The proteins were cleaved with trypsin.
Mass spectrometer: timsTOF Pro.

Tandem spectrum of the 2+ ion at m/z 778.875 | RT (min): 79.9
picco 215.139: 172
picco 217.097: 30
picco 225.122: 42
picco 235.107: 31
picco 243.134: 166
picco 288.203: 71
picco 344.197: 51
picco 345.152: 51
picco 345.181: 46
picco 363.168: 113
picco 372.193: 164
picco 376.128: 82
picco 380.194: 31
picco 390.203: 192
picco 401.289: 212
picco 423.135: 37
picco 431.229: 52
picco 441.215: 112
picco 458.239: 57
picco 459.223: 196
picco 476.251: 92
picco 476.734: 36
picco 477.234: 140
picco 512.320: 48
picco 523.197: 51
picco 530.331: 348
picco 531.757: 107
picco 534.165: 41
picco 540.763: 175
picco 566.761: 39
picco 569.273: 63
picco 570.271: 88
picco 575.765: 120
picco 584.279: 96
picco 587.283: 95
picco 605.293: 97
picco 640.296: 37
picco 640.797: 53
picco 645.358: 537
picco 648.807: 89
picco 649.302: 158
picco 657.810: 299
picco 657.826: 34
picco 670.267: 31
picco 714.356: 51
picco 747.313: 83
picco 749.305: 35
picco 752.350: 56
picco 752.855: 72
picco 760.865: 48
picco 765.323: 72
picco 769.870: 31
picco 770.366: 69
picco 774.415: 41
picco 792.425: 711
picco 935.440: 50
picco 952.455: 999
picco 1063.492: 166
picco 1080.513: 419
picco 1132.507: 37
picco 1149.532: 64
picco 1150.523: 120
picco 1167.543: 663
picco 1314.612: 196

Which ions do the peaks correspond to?
288.203 y2+ +IR, 401.289 y3+ +L, 530.331 y4+ +E, 645.358 y5+ +D, 792.425 y6+ +F, 952.455 y7+ +C[Carbamidomethyl], 476.734 y7++, 1080.513 y8+ +Q, 540.763 y8++, 1167.543 y9+ +S, 584.279 y9++, 1314.612 y10+ +F, 657.810 y10++, 714.356 y11++ +L, 243.134 b2+ +EL, 390.203 b3+ +F, 477.234 b4+ +S, 605.293 b5+ +Q, 765.323 b6+ +C[Carbamidomethyl], 512.320 y4-H2O+, 774.415 y6-H2O+, 935.440 y7-NH3+, 1063.492 y8-NH3+, 531.757 y8-H2O++, 1149.532 y9-H2O+, 1150.523 y9-NH3+, 575.765 y9-NH3++, 648.807 y10-H2O++, 649.302 y10-NH3++, 225.122 b2-H2O+, 372.193 b3-H2O+, 459.223 b4-H2O+, 587.283 b5-H2O+, 747.313 b6-H2O+, 215.139 a2+, 769.870 precursor-H2O++, 770.366 precursor-NH3++, 217.097 internal FS-H2O, 235.107 internal FS, 363.168 internal FSQ, 376.128 internal SQC[Carbamidomethyl], 423.135 internal C[Carbamidomethyl]FD, 476.251 internal LFSQ, 523.197 internal FSQC[Carbamidomethyl]

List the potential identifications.
- ELFSQC[Carbamidomethyl]FDELIR: 0.99